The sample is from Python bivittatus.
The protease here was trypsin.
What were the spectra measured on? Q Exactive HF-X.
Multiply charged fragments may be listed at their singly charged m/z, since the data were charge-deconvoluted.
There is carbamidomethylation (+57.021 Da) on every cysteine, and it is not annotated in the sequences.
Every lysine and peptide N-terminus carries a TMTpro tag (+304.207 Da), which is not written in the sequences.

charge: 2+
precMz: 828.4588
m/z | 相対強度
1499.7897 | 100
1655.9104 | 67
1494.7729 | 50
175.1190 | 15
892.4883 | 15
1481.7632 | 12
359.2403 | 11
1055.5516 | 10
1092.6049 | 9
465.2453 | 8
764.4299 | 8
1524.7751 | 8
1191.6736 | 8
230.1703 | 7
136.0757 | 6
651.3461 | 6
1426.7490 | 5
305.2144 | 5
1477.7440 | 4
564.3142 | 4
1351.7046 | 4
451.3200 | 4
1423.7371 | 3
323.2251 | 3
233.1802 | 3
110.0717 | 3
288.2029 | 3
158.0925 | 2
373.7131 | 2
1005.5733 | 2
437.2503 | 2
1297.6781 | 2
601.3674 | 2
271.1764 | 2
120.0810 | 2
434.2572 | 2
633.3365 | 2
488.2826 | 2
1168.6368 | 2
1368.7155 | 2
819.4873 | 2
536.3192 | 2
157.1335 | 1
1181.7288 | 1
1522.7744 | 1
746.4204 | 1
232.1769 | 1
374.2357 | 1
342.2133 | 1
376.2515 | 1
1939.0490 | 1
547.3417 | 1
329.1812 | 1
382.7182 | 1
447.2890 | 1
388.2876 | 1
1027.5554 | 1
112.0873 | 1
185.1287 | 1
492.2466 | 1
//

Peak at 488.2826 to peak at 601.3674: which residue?
They sit 113.0848 apart, and that matches leucine or isoleucine (L/I) (residue mass 113.0841).

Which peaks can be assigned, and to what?
175.1190: y1
288.2029: y2
359.2403: y3
488.2826: y4
601.3674: y5
382.7182: y6++
1005.5733: y8
1092.6049: y9
1191.6736: y10
465.2453: b1
564.3142: b2
651.3461: b3
764.4299: b4
892.4883: b5
1055.5516: b6
1168.6368: b7
1297.6781: b8
1368.7155: b9
158.0925: y1-NH3
271.1764: y2-NH3
342.2133: y3-NH3
373.7131: y6-H2O++
633.3365: b3-H2O
746.4204: b4-H2O
437.2503: a1
536.3192: a2
1027.5554: a6
1655.9104: precursor
329.1812: internal SIQ
492.2466: internal SIQY
112.0873: immonium R-NH3
136.0757: immonium Y
305.2144: tag ion

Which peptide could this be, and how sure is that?
#1 CVSIQYIEAIR - 0.99

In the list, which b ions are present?
b1, b2, b3, b4, b5, b6, b7, b8 and b9.